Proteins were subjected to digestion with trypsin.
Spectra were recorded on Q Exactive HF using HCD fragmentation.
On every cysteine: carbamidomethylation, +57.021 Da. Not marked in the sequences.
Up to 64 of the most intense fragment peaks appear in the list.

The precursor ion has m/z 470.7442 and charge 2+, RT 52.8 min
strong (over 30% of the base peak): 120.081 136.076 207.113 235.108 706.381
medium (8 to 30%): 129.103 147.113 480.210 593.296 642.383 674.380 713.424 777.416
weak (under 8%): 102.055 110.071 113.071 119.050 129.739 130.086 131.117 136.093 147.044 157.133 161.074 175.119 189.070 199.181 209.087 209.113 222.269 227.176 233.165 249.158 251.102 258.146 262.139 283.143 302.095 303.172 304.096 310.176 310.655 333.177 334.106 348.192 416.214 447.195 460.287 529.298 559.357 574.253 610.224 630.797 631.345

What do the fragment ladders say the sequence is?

Precursor at m/z 470.7442 and 2+, hence neutral mass 939.474 Da.

y ladder as read from the C-terminus, with water plus a proton (19.018) as the base:
y1 147.113: +128.095 = K
y(n) 333.177: +186.064 = maybe W, or A + D, or E + G; order not shown
y(n) 480.210: +147.033 = M(+15.99)
y(n) 593.296: +113.086 = L/I
y(n) 706.381: +113.085 = L/I
y(n) 777.416: +71.035 = A
The gap from the last y ion to the whole peptide (MH+) is 163.07, which corresponds to Y

b series, N-terminal residue first, counted from a proton (1.007):
b2 235.108: +234.101 = maybe A + Y, or F + S, or H + P; order not shown
b3 348.192: +113.084 = L/I

The steps fix YALLM[+15.9949][186.064 Da]K, where a mass stands for residues that they leave open. Leu and Ile weigh the same, so both are written L.

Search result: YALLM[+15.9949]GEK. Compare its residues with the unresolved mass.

186.064: GE, 186.064 by calculation
Total: 939.474 Da calculated, 939.474 Da from the precursor.

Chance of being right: 99%
Peak annotations: E immonium = 102.055 | y1-H2O = 129.103 | y1-NH3 = 130.086 | Y immonium = 136.076 | y1 = 147.113 | int. LL-CO = 199.181 | a2 = 207.113 | int. LL = 227.176 | b2 = 235.108 | y2-H2O = 258.146 | y3 = 333.177 | int. M[+15.9949]GE = 334.106 | b3 = 348.192 | y4-CH4SO = 416.214 | y4 = 480.210 | y5-CH4SO = 529.298 | y5 = 593.296 | y6-CH4SO = 642.383 | y6 = 706.381 | y7 = 777.416